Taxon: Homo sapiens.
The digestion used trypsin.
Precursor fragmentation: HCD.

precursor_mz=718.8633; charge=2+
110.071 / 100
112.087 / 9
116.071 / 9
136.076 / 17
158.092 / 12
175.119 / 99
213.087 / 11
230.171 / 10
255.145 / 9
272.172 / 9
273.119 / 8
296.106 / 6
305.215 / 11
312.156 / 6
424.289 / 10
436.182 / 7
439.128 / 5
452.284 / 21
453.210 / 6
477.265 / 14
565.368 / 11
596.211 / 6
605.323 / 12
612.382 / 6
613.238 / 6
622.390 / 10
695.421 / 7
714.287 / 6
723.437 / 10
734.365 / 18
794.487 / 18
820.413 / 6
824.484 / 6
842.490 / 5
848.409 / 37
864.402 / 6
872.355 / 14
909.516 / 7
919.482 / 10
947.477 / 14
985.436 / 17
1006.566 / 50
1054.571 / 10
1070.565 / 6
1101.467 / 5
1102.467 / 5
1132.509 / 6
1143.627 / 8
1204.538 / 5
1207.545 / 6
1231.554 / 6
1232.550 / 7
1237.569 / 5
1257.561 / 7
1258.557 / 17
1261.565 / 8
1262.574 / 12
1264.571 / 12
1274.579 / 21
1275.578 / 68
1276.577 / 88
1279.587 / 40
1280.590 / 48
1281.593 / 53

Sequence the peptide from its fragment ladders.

The precursor at m/z 718.8633 with charge 2+ has a neutral mass of 1435.712 Da.

y series, C-terminal residue first, counted from water plus a proton (19.018):
y1 175.119: +156.101 = R
y3 453.210: +278.091 = a gap that could be D + Y, or F + M, or M + M(+15.99)
y4 613.238: +160.028 = C(+57.02)
y5 714.287: +101.049 = T
y7 872.355: +158.068 = a gap that could be A + S, or G + T
y8 985.436: +113.081 = L/I
Remaining mass between the last y ion and MH+: 451.28 = F with the terminal +304.21

From the N-terminus, the b series, with one proton (1.007) as its origin:
b1 452.284: +451.277 = F with the terminal +304.21
b2 565.368: +113.084 = L/I
b3 622.390: +57.022 = G
b4 723.437: +101.047 = T
b5 824.484: +101.047 = T

Together the steps give [+304.2071]-FLGTTC[+57.0215][278.091]R, with each open stretch written as its mass. Read L as L or I.

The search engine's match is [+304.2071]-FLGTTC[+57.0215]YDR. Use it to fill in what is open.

The gap of 278.091 is YD, calculated 278.090.
The peptide's calculated mass is 1435.709 Da.

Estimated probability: 0.99
Explained peaks: 175.12 -> y1 +R, 453.21 -> y3 +YD, 613.24 -> y4 +C[+57.0215], 714.29 -> y5 +T, 872.36 -> y7 +GT, 985.44 -> y8 +L, 452.28 -> b1 +[+304.2071]-F, 565.37 -> b2 +L, 622.39 -> b3 +G, 723.44 -> b4 +T, 824.48 -> b5 +T, 158.09 -> y1-NH3, 273.12 -> y2-NH3, 436.18 -> y3-NH3, 596.21 -> y4-NH3, 424.29 -> a1, 439.13 -> int. C[+57.0215]YD, 112.09 -> imm(R-NH3), 136.08 -> imm(Y), 305.22 -> intact tag
Further peaks fit a co-eluting peptide: [+304.2071]-GDQENVHPDVM[+15.9949]LVQPR/3 at m/z 718.70, with 272.17 -> y2, 477.27 -> b2, 605.32 -> b3, 612.38 -> y5, 734.37 -> b4, 848.41 -> b5, 947.48 -> b6, 1070.57 -> y9